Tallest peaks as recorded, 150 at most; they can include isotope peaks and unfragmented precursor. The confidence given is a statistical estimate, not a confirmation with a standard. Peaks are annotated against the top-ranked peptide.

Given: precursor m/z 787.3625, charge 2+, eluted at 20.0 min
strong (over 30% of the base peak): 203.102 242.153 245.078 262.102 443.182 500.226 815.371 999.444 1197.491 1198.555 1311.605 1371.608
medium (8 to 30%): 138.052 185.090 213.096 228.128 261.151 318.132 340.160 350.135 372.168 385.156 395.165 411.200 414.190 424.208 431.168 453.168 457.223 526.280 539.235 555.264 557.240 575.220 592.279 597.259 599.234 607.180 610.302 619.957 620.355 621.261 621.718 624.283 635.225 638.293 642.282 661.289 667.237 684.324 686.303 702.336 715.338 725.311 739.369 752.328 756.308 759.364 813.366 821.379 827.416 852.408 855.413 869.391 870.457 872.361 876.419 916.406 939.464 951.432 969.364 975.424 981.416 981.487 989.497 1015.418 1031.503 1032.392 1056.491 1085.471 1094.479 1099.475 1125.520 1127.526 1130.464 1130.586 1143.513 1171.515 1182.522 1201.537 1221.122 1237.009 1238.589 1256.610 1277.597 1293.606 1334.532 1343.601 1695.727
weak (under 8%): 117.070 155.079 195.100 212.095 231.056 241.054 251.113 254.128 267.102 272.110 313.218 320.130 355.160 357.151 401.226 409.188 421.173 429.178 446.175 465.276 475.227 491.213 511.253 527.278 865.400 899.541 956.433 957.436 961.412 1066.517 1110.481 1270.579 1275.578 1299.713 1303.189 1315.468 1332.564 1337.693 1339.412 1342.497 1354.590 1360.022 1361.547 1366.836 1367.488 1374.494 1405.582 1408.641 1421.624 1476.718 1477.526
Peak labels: 203.102 (y2 +PS) | 318.132 (y3 +D) | 702.336 (y7) | 759.364 (y8 +G) | 975.424 (y10 +SE) | 1201.537 (y12 +PE) | 1332.564 (y13 +M) | 242.153 (b2 +LQ) | 686.303 (b6) | 815.371 (b7 +E) | 872.361 (b8 +G) | 1056.491 (b10 +PS) | 1143.513 (b11 +S) | 1256.610 (b12 +L) | 1371.608 (b13 +D) | 185.090 (y2-H2O) | 500.226 (y5-H2O) | 684.324 (y7-H2O) | 951.432 (b9-H2O) | 1125.520 (b11-H2O) | 1238.589 (b12-H2O) | 1354.590 (b13-NH3) | 443.182 (internal PESE) | 597.259 (internal PESEGP)
Best candidate: LQMPESEGPSSLDPS
Assignment confidence: firm, 99%
PTMs: none | Mass error: +8.1 ppm | Bonds covered: 10 of 14 | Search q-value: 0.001 | Protein: Sequestosome-1 (SQSTM1, Q13501) | Residues: 356-370 | Species: Homo sapiens | Residues the ladder does not order: L1-Q2, P4-E5, P9-S10, P14-S15

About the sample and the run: Taxon: Homo sapiens. Conditions of this sample: run type: fraction series; strain: IHW09093; material: HLA-homozygous B lymphoblastoid cells; medium: RPMI with 15% fetal bovine serum and sodium pyruvate; extract: HLA-DQ-bound peptides (SPVL3 antibody affinity eluate); fraction: RP-HPLC fraction 20. No protease step here; the peptides were measured undigested. Tandem mass spectra were obtained on TripleTOF 5600.